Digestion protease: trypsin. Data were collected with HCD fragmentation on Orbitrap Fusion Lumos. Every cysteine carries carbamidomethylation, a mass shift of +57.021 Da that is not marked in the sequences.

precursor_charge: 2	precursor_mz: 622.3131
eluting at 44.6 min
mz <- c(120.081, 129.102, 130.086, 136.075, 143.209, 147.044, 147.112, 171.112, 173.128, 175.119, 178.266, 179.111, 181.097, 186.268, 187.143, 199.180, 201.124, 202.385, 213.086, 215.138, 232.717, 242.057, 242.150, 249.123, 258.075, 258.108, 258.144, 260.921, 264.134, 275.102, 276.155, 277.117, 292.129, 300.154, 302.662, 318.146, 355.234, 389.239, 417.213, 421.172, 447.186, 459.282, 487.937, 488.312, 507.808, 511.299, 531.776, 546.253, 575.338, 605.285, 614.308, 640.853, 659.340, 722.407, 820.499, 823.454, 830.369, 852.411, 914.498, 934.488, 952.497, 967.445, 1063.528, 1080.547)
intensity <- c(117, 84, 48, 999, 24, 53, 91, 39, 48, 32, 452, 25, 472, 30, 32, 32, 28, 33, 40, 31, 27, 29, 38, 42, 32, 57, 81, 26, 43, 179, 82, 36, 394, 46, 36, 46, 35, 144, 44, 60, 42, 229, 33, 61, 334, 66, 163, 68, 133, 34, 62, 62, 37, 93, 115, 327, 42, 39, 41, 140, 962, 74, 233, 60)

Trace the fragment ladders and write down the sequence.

Taking the precursor at m/z 622.3131 with its charge of 2+, we get a neutral mass of 1242.612 Da.

y ladder, read from the C-terminal end, beginning with water plus a proton (19.018):
y1 147.112: +128.094 = K
y2 276.155: +129.043 = E
y3 389.239: +113.084 = L/I
y4 488.312: +99.073 = V
y5 575.338: +87.026 = S
y6 722.407: +147.069 = F
y7 823.454: +101.047 = T
y8 952.497: +129.043 = E
y9 1080.547: +128.050 = Q
MH+ - last y ion: 163.07 = Y

b series from the N-terminal end, starting value H+ (1.007):
b2 292.129: +291.122 = possibly Q + Y
b3 421.172: +129.043 = E

Peptide matched to the spectrum: YQETFSVIEK, computed mass 1242.613 Da. Caveat: nothing in these steps tells L from I.

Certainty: secure
Matched peaks:
mz,ion
147.112,y1
276.155,y2
389.239,y3
488.312,y4
575.338,y5
722.407,y6
823.454,y7
952.497,y8
1080.547,y9
292.129,b2
421.172,b3
129.102,y1-H2O
130.086,y1-NH3
258.144,y2-H2O
934.488,y8-H2O
1063.528,y9-NH3
531.776,y9-H2O²⁺
275.102,b2-NH3
264.134,a2
249.123,int(TF)
258.108,int(QE)
120.081,imm. F
136.075,imm. Y